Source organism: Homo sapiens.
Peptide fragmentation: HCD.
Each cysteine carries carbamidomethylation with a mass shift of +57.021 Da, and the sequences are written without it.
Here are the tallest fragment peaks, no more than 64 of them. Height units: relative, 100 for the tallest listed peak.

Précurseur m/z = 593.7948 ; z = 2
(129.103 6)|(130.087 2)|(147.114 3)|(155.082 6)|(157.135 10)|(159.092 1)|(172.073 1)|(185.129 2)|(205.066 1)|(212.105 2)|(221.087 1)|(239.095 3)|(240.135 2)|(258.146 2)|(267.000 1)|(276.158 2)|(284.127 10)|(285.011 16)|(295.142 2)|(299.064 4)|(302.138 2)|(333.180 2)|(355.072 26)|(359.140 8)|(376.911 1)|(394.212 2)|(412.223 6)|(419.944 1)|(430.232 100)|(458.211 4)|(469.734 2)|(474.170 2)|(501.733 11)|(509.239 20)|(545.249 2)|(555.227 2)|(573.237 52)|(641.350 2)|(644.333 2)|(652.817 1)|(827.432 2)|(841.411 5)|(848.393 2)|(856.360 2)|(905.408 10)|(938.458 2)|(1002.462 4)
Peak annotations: [(147.114, "y1 +K"), (276.158, "y2 +E"), (333.180, "y3 +G"), (430.232, "y4 +P"), (644.333, "y6 +VD"), (848.393, "y8 +GM[Oxidation]"), (905.408, "y9 +G"), (1002.462, "y10 +P"), (501.733, "y10²⁺"), (185.129, "b2 +AI"), (129.103, "y1-H2O"), (130.087, "y1-NH3"), (258.146, "y2-H2O"), (412.223, "y4-H2O"), (841.411, "y9-CH4SO"), (938.458, "y10-CH4SO"), (469.734, "y10-CH4SO²⁺"), (157.135, "a2"), (155.082, "internal-PG"), (205.066, "internal-GM[Oxidation]"), (212.105, "internal-PGG"), (284.127, "internal-PGE"), (359.140, "internal-PGGM[Oxidation]"), (458.211, "internal-PGGM[Oxidation]V"), (573.237, "internal-PGGM[Oxidation]VD")]
Putative peptide: AIPGGM[Oxidation]VDPGEK
Assignment confidence: very strong, 99%
Modifications: oxidation on M6
Calculated monoisotopic mass: 1185.5700 Da
Bonds covered: 8 of 11
Order taken from the database: A1-I2, G5-M6, V7-D8